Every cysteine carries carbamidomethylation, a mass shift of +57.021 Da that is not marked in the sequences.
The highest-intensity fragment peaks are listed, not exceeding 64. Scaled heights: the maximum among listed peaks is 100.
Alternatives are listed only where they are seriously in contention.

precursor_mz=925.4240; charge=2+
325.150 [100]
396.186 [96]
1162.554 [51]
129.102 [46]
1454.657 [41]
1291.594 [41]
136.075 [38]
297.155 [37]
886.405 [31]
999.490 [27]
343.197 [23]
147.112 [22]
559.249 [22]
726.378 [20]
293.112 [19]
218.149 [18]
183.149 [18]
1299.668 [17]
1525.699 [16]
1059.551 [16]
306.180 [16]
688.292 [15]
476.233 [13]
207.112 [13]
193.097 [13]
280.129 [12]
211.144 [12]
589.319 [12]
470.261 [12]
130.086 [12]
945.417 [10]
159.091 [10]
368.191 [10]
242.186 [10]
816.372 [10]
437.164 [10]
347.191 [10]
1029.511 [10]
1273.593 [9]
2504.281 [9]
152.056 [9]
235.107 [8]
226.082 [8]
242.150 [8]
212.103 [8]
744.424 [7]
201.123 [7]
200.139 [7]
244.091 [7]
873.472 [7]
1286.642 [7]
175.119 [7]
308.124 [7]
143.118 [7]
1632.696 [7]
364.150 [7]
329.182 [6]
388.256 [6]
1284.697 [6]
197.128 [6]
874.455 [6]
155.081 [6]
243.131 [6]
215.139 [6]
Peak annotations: 325.150 = b3; 396.186 = b4; 1162.554 = y9; 129.102 = y1-H2O; 1454.657 = y11; 1291.594 = y10; 136.075 = immonium Y; 297.155 = a3; 886.405 = y7; 999.490 = y8; 147.112 = y1; 559.249 = b5; 726.378 = y6; 293.112 = internal YE; 218.149 = y2; 1525.699 = y12; 688.292 = b6; 476.233 = y4; 207.112 = internal AY-CO; 589.319 = y5; 130.086 = y1-NH3; 368.191 = a4; 347.191 = y3; 1273.593 = y10-H2O; 235.107 = internal AY; 226.082 = b2; 201.123 = y2-NH3; 200.139 = y2-H2O; 308.124 = b3-NH3; 1632.696 = b13; 364.150 = internal AYE; 329.182 = y3-H2O; 243.131 = internal LE; 215.139 = internal LE-CO
Putative IDs: {"(-17.03)-QNVAYEYLCHLEEAK": 0.99}
Mods: cyclisation to pyroglutamate on the N-terminus | Monoisotopic mass: 1848.8353 Da | Precursor mass error: -1.0 ppm | Share of listed intensity explained: 72% | Residues whose order the peaks leave open: Q1-N2

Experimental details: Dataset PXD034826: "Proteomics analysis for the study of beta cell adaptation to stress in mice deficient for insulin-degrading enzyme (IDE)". The specimen is from Mus musculus. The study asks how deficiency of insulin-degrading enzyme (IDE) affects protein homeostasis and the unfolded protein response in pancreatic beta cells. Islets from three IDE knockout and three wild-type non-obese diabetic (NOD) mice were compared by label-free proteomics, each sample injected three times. Recorded for this sample: strain: NOD; material: pancreatic islets. The peptides result from digestion with trypsin. What were the spectra measured on? timsTOF. Peaks come from MaxQuant's processed lists, in which most multiply charged fragments are given as 1+.